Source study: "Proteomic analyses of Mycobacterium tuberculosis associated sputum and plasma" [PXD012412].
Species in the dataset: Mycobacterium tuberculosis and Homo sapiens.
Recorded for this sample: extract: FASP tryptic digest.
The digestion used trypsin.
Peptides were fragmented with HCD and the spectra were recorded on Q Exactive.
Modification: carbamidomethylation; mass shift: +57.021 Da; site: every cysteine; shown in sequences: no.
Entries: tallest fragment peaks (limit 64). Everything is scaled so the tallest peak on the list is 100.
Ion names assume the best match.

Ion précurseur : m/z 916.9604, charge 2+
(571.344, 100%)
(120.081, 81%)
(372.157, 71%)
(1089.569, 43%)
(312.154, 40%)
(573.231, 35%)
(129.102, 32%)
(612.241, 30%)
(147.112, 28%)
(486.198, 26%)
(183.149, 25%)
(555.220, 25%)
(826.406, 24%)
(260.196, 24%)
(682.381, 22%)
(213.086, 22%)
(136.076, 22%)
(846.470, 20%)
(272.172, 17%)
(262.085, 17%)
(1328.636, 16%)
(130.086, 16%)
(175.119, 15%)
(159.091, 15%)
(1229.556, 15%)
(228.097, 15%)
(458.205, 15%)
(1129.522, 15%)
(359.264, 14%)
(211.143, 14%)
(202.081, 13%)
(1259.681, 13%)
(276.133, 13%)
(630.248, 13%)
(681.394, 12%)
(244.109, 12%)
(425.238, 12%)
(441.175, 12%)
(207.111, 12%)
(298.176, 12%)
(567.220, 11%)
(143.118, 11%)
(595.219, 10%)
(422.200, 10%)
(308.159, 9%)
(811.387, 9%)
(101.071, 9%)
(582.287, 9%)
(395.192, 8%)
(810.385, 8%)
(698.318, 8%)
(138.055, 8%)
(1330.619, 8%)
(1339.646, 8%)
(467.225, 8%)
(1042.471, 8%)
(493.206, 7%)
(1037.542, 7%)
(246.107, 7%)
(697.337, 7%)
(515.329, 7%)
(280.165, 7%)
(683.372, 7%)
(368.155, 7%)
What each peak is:
- 147.11: y1
- 260.20: y2
- 359.26: y3
- 571.34: y5
- 846.47: y7
- 1089.57: y9
- 1259.68: y11
- 129.10: y1-H2O
- 130.09: y1-NH3
- 681.39: y6-H2O
- 682.38: y6-NH3
- 101.07: a1
- 312.15: PDV internal
- 425.24: PDVL internal
- 120.08: F immonium
- 159.09: W immonium
Leading candidate: QLMNSGIGWFQPDVLK
Confidence: medium
Observed mass: 1831.906 Da